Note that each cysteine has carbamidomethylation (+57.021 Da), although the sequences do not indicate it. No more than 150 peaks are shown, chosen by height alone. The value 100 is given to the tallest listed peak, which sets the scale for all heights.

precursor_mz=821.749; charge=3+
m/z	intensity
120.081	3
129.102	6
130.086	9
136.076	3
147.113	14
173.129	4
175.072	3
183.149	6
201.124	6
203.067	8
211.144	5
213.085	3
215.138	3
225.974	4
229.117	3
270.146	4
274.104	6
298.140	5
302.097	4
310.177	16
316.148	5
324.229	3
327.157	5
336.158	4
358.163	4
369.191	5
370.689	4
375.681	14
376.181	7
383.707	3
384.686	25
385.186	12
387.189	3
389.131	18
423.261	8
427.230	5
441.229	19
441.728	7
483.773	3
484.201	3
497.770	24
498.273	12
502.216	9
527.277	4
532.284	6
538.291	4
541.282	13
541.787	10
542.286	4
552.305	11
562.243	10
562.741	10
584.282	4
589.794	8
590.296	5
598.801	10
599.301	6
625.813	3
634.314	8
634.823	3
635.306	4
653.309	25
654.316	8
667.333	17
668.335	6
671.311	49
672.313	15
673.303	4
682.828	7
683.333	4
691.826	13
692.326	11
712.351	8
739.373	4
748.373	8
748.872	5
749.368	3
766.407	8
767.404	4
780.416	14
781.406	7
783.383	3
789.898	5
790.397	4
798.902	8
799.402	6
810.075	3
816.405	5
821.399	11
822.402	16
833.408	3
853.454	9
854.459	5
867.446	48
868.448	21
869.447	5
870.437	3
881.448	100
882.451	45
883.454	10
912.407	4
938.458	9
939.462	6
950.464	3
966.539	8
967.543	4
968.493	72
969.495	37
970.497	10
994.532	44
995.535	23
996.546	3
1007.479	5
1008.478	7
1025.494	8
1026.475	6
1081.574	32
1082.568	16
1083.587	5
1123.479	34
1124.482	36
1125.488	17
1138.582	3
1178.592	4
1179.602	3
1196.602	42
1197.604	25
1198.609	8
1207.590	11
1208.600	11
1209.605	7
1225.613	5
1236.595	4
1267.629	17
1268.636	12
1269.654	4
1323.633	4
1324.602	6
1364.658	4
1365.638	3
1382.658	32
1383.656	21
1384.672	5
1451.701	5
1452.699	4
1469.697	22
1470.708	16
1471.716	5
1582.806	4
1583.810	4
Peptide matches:
1. RPDASGSPLLSDADLTSLDELYK - 99%
Mods: none
Formula: C106H171N27O40
Theoretical neutral mass: 2462.2177 Da
Backbone bonds with an ion: 18 of 22
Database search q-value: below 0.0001
Stretches of unproven order: R1-D3, A4-G6
Identified fragments:
- 147.113: y1
- 310.177: y2
- 423.261: y3
- 552.305: y4
- 667.333: y5
- 780.416: y6
- 867.446: y7
- 968.493: y8
- 1469.697: y13
- 1582.806: y14
- 369.191: b3
- 584.282: b6
- 671.311: b7
- 336.158: b7++
- 384.686: b8++
- 881.448: b9
- 441.229: b9++
- 994.532: b10
- 497.770: b10++
- 1081.574: b11
- 541.282: b11++
- 1196.602: b12
- 598.801: b12++
- 1267.629: b13
- 634.314: b13++
- 1382.658: b14
- 691.826: b14++
- 748.373: b15++
- 798.902: b16++
- 129.102: y1-H2O
- 130.086: y1-NH3
- 1451.701: y13-H2O
- 783.383: y14-NH3++
- 653.309: b7-H2O
- 327.157: b7-H2O++
- 375.681: b8-H2O++
- 532.284: b11-H2O++
- 1178.592: b12-H2O
- 589.794: b12-H2O++
- 625.813: b13-NH3++
- 1364.658: b14-H2O
- 1365.638: b14-NH3
- 682.828: b14-H2O++
- 739.373: b15-H2O++
- 789.898: b16-H2O++
- 833.408: b17-H2O++
- 853.454: a9
- 966.539: a10
- 173.129: int LS-CO
- 175.072: int SD-CO
- 183.149: int PL-CO
- 201.124: int LS
- 203.067: int SD
- 211.144: int PL
- 213.085: int PD
- 215.138: int LT
- 229.117: int DL
- 274.104: int DAS
- 298.140: int LSD-H2O
- 302.097: int DAD
- 316.148: int LSD
- 324.229: int PLL
- 358.163: int LDE
- 387.189: int LSDA
- 389.131: int SDAD
- 136.076: Imm-Y
- 376.181: b8-H2O++ isotope
- 385.186: b8++ isotope
- 441.728: b9++ isotope
- 498.273: b10++ isotope
- 541.787: b11++ isotope
- 542.286: b11++ 2nd isotope
- 590.296: b12-H2O++ isotope
- 599.301: b12++ isotope
- 654.316: b7-H2O isotope
- 668.335: y5 isotope
- 672.313: b7 isotope
- 683.333: b14-H2O++ isotope
- 692.326: b14++ isotope
- 748.872: b15++ isotope
- 749.368: b15++ 2nd isotope
- 790.397: b16-H2O++ isotope
- 799.402: b16++ isotope
- 854.459: a9 isotope
- 868.448: y7 isotope
- 869.447: y7 2nd isotope
- 882.451: b9 isotope
- 883.454: b9 2nd isotope
- 967.543: a10 isotope
- 969.495: y8 isotope
- 970.497: y8 2nd isotope
- 995.535: b10 isotope
- 996.546: b10 2nd isotope
- 1179.602: b12-H2O isotope
- 1197.604: b12 isotope
- 1198.609: b12 2nd isotope
- 1268.636: b13 isotope
- 1383.656: b14 isotope
- 1452.699: y13-H2O isotope
- 1470.708: y13 isotope
- 1471.716: y13 2nd isotope
- 1583.810: y14 isotope
Further peaks fit a co-eluting peptide: HSTVLDIGDSLSIPDEFTEEEK, charge 3, m/z 821.06; its peaks: b7 766.407, b9 938.458, b10 1025.494, y9 1123.479, b11 1138.582, b12 1225.613

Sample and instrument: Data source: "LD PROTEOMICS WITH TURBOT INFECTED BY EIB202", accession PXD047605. Origin (species): Scophthalmus maximus. Sample conditions: material: liver lipid droplets; time: 48 hours post-injection; treatment: PBS injection (control). Digestion of the proteins employed trypsin. Instrument: Q Exactive HF; fragmentation: HCD.